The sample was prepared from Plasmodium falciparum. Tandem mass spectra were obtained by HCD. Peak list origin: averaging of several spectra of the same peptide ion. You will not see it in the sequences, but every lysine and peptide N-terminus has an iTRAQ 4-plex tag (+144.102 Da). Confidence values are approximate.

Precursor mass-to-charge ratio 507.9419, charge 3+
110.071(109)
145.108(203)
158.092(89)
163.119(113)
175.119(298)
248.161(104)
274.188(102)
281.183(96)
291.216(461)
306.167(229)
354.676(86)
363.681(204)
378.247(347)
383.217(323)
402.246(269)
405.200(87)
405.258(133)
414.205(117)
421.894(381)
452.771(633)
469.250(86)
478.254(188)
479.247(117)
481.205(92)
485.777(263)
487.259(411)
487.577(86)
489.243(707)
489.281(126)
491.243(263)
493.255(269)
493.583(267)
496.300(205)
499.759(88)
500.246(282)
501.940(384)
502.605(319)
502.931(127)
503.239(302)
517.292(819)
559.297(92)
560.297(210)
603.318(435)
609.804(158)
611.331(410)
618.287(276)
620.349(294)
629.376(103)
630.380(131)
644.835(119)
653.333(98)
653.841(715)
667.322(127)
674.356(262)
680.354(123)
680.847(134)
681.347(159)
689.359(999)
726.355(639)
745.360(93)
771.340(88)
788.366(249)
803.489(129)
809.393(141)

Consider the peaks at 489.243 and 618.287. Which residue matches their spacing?
Here the gap is 129.044, a match for glutamate (E) with its residue mass of 129.043.

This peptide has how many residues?
The peptide is 12 residues long.

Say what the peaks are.
- cleaved tag, 145.108
- y1-NH3, 158.092
- y1, 175.119
- y6++, 402.246
- y7++, 452.771
- b4, 489.243
- precursor-H2O+++, 501.940
- y8++, 517.292
- b9++, 560.297
- y10++, 603.318
- b5, 618.287
- y11-H2O++, 644.835
- y11++, 653.841
- b11++, 674.356
- y6, 803.489

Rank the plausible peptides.
ATGDETGAKVER
How sure: near certain, 99%

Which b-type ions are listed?
b4, b5, b9 and b11.